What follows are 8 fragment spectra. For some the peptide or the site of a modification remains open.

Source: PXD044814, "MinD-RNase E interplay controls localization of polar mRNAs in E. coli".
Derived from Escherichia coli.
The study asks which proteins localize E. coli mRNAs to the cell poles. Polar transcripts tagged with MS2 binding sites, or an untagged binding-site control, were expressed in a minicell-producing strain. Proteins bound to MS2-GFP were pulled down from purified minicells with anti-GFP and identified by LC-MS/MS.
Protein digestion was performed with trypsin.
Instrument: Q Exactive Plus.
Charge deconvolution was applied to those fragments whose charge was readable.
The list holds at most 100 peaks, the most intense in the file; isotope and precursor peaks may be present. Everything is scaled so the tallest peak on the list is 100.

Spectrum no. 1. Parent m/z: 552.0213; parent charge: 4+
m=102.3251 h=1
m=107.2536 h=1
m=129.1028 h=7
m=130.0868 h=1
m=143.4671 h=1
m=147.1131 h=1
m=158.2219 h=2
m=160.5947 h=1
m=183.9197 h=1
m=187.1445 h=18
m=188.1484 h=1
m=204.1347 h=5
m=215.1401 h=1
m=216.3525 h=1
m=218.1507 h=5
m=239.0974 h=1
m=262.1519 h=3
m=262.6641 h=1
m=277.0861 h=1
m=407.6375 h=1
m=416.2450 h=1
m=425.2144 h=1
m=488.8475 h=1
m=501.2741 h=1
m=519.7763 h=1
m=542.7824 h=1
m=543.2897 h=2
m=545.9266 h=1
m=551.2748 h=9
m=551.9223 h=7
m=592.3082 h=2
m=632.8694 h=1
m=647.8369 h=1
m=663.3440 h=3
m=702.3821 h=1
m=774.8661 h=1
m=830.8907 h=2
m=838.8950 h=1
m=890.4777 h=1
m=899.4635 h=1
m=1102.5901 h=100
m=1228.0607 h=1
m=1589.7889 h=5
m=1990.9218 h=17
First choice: TIADKQADTNQEQAKTEDAK, about even, 60%
Labelled peaks: 129.1028: y1-18, 130.0868: y1-17, 147.1131: y1, 187.1445: a2, 188.1484: a2 isotope, 215.1401: b2, 218.1507: y2, 774.8661: y14^2+, 838.8950: y15^2+, 1990.9218: y18

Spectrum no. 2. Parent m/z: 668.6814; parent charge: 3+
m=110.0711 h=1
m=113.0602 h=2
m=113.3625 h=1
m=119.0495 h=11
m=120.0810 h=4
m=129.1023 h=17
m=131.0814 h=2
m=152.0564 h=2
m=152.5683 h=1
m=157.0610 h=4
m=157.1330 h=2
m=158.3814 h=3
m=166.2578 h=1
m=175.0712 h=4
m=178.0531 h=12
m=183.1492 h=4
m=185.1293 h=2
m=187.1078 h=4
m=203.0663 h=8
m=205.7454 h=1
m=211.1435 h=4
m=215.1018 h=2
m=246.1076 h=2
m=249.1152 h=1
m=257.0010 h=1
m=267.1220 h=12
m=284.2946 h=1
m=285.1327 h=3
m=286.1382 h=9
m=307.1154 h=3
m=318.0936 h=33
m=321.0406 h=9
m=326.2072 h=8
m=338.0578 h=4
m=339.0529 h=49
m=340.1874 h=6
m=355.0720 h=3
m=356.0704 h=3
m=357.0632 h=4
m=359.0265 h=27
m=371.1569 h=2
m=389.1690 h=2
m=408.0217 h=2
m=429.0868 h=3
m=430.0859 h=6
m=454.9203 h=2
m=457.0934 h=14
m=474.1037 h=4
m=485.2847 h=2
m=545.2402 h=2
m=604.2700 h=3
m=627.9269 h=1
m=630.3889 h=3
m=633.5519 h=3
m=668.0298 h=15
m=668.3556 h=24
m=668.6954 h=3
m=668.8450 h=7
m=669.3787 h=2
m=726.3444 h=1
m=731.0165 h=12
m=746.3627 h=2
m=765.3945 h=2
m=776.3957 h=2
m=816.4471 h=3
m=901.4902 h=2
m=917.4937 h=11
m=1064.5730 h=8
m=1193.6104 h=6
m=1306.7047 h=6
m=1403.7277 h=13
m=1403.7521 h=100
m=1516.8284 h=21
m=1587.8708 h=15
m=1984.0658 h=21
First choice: SDDVALPLEFTDAAANKVK, almost certain, 99%
Backbone bonds with an ion: 11 of 18
Labelled peaks: 120.0810: immonium F, 129.1023: y1-18, 157.1330: int. AL-28, 175.0712: a2, 183.1492: int. LP-28, 185.1293: int. AL, 187.1078: int. DV-28, 203.0663: b2, 211.1435: int. LP, 215.1018: int. DV, 286.1382: int. DVA, 318.0936: b3, 340.1874: int. PLE, 630.3889: y6, 816.4471: y8, 901.4902: y17^2+, 917.4937: y9, 1064.5730: y10, 1193.6104: y11, 1306.7047: y12, 1403.7521: y13, 1516.8284: y14, 1587.8708: y15

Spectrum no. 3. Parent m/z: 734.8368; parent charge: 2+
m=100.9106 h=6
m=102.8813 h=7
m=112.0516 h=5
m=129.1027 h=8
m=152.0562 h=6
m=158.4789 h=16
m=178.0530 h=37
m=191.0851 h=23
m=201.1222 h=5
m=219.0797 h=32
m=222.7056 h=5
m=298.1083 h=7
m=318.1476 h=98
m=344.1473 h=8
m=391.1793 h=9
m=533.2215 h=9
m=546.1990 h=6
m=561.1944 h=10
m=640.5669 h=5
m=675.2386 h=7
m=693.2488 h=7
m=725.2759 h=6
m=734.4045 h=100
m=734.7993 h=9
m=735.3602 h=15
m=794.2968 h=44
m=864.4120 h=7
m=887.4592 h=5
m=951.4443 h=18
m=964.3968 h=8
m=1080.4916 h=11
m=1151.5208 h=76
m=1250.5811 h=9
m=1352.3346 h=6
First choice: M(+15.99)AVAESGM(+15.99)GIVEDK, highly likely, 90%
Backbone bonds with an ion: 6 of 13
Labelled peaks: 129.1027: y1-18, 191.0851: a2, 219.0797: b2, 318.1476: b3, 344.1473: int. VED, 391.1793: y3, 864.4120: y8, 951.4443: y9, 1080.4916: y10, 1151.5208: y11, 1250.5811: y12

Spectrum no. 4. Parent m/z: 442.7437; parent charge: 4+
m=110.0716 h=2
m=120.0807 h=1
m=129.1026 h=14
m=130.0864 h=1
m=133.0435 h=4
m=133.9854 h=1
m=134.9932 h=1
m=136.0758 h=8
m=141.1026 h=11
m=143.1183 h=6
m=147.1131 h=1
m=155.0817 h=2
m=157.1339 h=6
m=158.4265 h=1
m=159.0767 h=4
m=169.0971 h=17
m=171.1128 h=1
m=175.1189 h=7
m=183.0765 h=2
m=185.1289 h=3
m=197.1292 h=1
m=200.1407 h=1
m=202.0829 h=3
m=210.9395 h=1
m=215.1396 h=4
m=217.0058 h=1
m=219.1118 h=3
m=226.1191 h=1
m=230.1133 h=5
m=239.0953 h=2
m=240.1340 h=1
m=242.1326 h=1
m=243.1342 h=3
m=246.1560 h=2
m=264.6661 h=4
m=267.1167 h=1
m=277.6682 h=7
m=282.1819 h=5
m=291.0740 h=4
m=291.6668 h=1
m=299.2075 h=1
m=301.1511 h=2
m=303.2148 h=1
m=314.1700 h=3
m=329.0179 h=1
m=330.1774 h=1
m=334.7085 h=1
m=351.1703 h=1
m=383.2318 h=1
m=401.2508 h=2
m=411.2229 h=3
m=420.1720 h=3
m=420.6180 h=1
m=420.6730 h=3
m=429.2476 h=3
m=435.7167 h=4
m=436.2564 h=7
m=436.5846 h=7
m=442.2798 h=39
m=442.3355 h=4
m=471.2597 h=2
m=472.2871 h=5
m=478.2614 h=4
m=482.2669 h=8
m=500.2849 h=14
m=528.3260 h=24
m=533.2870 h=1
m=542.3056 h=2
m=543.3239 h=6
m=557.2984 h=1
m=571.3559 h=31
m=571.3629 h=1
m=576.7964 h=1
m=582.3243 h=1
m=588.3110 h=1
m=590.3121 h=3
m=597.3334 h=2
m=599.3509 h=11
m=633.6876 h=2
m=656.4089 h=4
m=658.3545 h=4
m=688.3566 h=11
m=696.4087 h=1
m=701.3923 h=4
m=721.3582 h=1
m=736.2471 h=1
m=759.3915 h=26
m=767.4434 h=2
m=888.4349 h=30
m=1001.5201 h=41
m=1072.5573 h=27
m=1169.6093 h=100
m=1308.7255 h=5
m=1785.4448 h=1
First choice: VAKSNVPALEAC(+57.02)PQKR, almost certain, 99%
Backbone bonds with an ion: 12 of 15
Labelled peaks: 133.0435: immonium C(cam), 141.1026: b3-18^2+, 143.1183: a2, 157.1339: int. AL-28, 169.0971: int. PA, 171.1128: b2, 175.1189: y1, 185.1289: int. AL, 197.1292: int. VP, 200.1407: int. AK, 202.0829: int. SN, 215.1396: int. LE-28, 226.1191: int. PQ, 242.1326: b5-17^2+, 243.1342: int. LE, 264.6661: y4^2+, 282.1819: b3-17, 291.6668: b6-17^2+, 299.2075: b3, 301.1511: int. SNV, 303.2148: y2, 314.1700: int. ALE, 330.1774: int. KSN, 411.2229: int. PALE, 429.2476: int. KSNV, 435.7167: y7-18^2+, 472.2871: a5, 482.2669: b5-18, 500.2849: b5, 528.3260: y4, 533.2870: y14^3+, 571.3559: a6, 576.7964: y10-17^2+, 582.3243: b6-17, 599.3509: b6, 688.3566: y5, 696.4087: b7, 759.3915: y6, 767.4434: b8, 888.4349: y7, 1001.5201: y8, 1072.5573: y9, 1169.6093: y10

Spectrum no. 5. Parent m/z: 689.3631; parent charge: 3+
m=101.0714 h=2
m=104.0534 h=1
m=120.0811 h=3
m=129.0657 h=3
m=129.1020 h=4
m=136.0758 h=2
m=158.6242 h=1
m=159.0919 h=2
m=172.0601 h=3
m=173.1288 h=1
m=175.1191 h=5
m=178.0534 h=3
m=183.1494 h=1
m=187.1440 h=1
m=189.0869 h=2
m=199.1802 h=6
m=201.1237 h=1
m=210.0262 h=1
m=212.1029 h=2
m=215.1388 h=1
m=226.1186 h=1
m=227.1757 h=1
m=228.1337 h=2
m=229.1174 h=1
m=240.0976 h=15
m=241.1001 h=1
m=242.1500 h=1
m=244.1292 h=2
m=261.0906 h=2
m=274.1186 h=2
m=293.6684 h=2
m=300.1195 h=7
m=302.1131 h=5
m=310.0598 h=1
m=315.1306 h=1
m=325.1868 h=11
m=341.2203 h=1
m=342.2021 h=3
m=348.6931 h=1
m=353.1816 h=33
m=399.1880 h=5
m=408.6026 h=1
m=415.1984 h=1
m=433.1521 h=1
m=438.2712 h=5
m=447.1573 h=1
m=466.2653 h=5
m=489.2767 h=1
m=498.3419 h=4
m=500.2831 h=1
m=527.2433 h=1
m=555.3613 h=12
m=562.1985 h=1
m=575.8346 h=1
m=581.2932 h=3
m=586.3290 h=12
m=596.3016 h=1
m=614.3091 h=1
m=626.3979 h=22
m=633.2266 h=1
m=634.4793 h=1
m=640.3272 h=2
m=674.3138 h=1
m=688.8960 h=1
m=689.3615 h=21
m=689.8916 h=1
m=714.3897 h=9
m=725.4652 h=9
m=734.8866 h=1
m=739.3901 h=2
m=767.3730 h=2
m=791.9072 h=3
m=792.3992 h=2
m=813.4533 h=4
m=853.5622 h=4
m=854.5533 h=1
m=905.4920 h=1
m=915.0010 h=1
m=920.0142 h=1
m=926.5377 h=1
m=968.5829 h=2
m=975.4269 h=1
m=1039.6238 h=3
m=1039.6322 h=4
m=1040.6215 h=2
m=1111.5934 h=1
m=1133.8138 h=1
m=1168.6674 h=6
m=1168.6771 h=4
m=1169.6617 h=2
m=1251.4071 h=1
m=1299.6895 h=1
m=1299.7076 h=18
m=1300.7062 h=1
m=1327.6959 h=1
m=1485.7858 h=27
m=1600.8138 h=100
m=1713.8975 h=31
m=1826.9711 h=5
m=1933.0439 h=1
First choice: (-17.03)-QQLIDWMEADKVAGPLLR, almost certain, 99%
Backbone bonds with an ion: 14 of 17
Labelled peaks: 101.0714: immonium Q, 104.0534: immonium M, 129.0657: int. AG, 159.0919: immonium W, 175.1191: y1, 199.1802: int. LI-28, 201.1237: int. ID-28, 212.1029: a2, 226.1186: int. AGP, 227.1757: int. LI, 228.1337: int. VAG, 229.1174: int. ID, 240.0976: b2, 241.1001: b2 isotope, 242.1500: int. QL, 244.1292: int. DK, 261.0906: int. ME, 274.1186: int. DW-28, 302.1131: int. DW, 325.1868: a3, 342.2021: int. LID, 353.1816: b3, 415.1984: int. IDW, 433.1521: int. DWM, 438.2712: a4, 447.1573: int. MEAD, 466.2653: b4, 498.3419: y4, 555.3613: y5, 562.1985: int. DWME, 575.8346: y11-18^2+, 581.2932: b5, 626.3979: y6, 689.3615: prec^3+, 725.4652: y7, 734.8866: y13-17^2+, 767.3730: b6, 791.9072: y14-18^2+, 792.3992: y14-17^2+, 853.5622: y8, 968.5829: y9, 1039.6238: y10, 1040.6215: y10 isotope, 1168.6674: y11, 1169.6617: y11 isotope, 1299.7076: y12, 1300.7062: y12 isotope, 1485.7858: y13, 1600.8138: y14, 1713.8975: y15, 1826.9711: y16

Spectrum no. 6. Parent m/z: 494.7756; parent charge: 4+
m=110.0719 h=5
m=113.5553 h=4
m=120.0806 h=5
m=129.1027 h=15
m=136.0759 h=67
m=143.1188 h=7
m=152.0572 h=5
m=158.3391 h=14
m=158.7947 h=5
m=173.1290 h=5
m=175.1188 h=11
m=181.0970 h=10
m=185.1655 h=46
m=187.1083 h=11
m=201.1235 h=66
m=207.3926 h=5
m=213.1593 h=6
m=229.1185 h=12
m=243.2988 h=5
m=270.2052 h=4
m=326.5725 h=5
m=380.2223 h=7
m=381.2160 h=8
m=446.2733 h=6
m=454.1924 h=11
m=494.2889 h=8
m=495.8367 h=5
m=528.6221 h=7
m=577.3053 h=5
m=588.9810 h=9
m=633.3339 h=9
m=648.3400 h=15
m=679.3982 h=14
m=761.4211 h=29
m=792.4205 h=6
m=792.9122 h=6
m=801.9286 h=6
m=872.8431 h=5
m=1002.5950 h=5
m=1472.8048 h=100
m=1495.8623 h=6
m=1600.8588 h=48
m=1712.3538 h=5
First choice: IVYQDLTRLDVEIKDR, highly likely, 90%
Backbone bonds with an ion: 6 of 15
Labelled peaks: 136.0759: immonium Y, 175.1188: y1, 185.1655: a2, 201.1235: int. DL-28, 213.1593: b2, 229.1185: int. DL, 380.2223: y6^2+, 679.3982: y11^2+, 792.4205: y13-17^2+, 1472.8048: y12, 1600.8588: y13

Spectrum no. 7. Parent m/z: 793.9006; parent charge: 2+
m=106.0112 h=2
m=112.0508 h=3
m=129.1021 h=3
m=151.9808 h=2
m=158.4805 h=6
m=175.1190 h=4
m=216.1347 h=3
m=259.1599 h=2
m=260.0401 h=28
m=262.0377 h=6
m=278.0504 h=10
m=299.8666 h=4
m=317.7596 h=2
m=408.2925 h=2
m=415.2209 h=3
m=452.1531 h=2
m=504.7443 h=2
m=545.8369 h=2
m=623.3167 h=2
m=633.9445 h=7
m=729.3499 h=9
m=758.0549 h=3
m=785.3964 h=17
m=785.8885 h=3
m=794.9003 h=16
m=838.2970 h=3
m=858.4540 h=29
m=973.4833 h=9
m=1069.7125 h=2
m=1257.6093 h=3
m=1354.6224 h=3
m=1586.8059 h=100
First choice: SKNNGIDPQVMVER, highly likely, 90%
Backbone bonds with an ion: 5 of 13
Labelled peaks: 175.1190: y1, 216.1347: b2, 729.3499: b7, 785.3964: prec-17^2+, 858.4540: y7, 973.4833: y8, 1257.6093: y11, 1354.6224: y12-17, 1586.8059: prec

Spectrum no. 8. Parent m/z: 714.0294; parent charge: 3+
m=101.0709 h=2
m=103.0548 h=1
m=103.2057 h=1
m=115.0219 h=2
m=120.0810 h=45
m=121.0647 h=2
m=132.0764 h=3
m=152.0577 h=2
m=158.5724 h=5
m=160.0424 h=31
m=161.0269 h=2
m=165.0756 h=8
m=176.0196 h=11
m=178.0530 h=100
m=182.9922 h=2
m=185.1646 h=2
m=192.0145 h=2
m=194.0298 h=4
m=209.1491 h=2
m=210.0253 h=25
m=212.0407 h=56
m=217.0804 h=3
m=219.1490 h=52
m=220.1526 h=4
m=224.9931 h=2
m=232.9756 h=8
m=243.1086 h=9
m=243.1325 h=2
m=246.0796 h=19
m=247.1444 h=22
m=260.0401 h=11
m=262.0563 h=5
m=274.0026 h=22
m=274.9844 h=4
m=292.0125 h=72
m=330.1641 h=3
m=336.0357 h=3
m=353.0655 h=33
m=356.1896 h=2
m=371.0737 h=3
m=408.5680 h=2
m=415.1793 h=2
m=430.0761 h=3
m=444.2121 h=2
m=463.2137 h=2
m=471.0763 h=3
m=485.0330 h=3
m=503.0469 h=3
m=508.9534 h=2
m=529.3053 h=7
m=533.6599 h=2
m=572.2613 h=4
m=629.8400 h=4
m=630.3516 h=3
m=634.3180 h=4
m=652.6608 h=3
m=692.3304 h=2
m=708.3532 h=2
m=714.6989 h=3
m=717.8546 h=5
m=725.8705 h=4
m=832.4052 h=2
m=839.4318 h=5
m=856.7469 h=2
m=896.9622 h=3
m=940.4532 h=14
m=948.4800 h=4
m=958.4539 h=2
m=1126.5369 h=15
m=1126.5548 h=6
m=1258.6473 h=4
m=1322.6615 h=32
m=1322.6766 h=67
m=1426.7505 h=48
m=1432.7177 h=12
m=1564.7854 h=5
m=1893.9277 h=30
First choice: FVTDLNQPVSVYM(+15.99)TPKER, almost certain, 99%
Backbone bonds with an ion: 10 of 17
Labelled peaks: 101.0709: immonium Q, 120.0810: immonium F, 219.1490: a2, 220.1526: a2 isotope, 247.1444: b2, 330.1641: int. TDL, 356.1896: int. LNQ, 463.2137: b4, 529.3053: y4, 630.3516: y5, 708.3532: prec-17^3+, 725.8705: y12^2+, 839.4318: y14^2+, 896.9622: y15^2+, 940.4532: y7, 1126.5548: y9, 1322.6766: y11, 1432.7177: y12-18, 1564.7854: y13, 1893.9277: y16